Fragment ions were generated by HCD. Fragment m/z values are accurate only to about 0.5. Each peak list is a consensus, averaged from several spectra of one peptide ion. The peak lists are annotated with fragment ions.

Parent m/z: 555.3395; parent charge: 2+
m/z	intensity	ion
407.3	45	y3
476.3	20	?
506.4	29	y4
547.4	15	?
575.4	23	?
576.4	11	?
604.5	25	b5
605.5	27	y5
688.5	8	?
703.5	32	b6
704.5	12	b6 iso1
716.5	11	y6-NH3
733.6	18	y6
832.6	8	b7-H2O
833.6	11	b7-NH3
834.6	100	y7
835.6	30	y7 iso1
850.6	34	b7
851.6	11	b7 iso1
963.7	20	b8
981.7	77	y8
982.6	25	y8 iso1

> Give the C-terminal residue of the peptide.
Lysine, K.

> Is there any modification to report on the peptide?
The answer is no.

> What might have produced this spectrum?
KFTQVVFLK
Assignment confidence: very strong

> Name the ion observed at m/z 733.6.
You are looking at y6 at m/z 733.6, which corresponds to the last 6 residues (QVVFLK), charge 1+.

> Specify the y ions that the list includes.
y3, y4, y5, y6, y7 and y8.

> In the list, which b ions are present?
b5, b6, b7 and b8.